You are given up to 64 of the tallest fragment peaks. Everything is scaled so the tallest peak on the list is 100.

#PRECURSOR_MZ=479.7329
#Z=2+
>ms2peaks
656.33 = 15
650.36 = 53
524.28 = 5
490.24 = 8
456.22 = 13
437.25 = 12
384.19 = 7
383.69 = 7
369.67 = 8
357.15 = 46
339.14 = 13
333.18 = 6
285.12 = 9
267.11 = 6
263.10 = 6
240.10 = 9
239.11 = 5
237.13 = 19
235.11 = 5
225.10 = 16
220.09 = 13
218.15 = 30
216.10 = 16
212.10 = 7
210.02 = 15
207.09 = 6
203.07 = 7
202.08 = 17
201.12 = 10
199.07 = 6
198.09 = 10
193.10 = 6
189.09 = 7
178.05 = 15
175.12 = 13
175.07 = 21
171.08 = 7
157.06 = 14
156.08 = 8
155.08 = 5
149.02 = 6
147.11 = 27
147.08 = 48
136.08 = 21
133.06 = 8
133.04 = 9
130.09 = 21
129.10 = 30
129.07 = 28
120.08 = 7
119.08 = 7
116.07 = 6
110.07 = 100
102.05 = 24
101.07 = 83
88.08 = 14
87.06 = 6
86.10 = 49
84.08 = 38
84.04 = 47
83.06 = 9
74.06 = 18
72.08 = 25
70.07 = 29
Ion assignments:
133.06 → y1+
220.09 → y2+
357.15 → y3+
456.22 → y4+
656.33 → y6+
175.07 → b2+
202.08 → y2-H2O+
203.07 → y2-NH3+
339.14 → y3-H2O+
383.69 → y7-H2O++
157.06 → b2-H2O+
285.12 → b3-H2O+
147.08 → a2+
437.25 → int SIVH
72.08 → imm(V)
84.04 → imm(Q-NH3)
86.10 → imm(L/I)
87.06 → imm(N)
101.07 → imm(Q)
110.07 → imm(H)
Top hit: SSQSIVHSN
Confidence in the match: 70%
Runners-up: SSQSLVHSN, probability 25%
Precursor neutral mass: 957.451 Da

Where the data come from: Organism of origin: Mus musculus. The sample: strain: C57BL/6J; material: testis; time: 8 weeks of age; extract: calmodulin immunoprecipitation eluate. The enzyme used for digestion was trypsin. Recorded on Q Exactive HF. The software merged each recognised isotope cluster into one peak at charge 1.